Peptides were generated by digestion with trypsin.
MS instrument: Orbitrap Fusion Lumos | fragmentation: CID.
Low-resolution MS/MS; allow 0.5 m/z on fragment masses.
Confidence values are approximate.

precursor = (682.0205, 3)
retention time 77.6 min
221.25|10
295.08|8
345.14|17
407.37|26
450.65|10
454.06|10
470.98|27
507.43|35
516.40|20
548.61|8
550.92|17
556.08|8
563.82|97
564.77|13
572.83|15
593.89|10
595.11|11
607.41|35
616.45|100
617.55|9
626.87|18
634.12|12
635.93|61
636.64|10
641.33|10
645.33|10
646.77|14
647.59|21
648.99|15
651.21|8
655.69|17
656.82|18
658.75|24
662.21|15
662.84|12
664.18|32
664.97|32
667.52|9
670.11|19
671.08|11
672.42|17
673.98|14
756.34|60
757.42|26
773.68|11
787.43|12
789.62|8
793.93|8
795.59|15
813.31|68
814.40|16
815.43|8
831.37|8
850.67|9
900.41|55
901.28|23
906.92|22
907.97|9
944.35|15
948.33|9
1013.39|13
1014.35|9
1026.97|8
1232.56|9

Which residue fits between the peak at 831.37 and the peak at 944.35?
Measured gap 112.98 versus residue mass 113.08: a match to leucine or isoleucine (L/I).

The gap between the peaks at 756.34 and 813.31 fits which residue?
Between the peaks lies a gap of 56.97, matching glycine (G), for which the residue mass is 57.02.

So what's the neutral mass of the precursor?
A neutral mass of 2043.040 Da follows from (m/z − 1.00728) × 3.

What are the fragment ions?
mz,ion
345.14,y3 +IGR
756.34,y7
813.31,y8 +G
900.41,y9 +S
450.65,y9++
507.43,y10++ +L
550.92,y11++ +S
607.41,y12++ +I
831.37,b7
944.35,b8 +I
516.40,b9++ +S
572.83,b10++ +L
616.45,b11++ +S
793.93,b15++
850.67,b16++ +I
906.92,b17++ +I
641.33,y6-H2O
563.82,b10-H2O++
635.93,b12-H2O++
1013.39,b9-H2O or y10
757.42,y7 isotope
814.40,y8 isotope
901.28,y9 isotope

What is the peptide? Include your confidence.
VC[Carbamidomethyl]IQDSQISLSGPNSIIGR
Confidence: 0.99

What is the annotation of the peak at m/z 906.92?
Ion b17++ is the peak at m/z 906.92: the first 17 residues (VCIQDSQISLSGPNSII), charge 2+.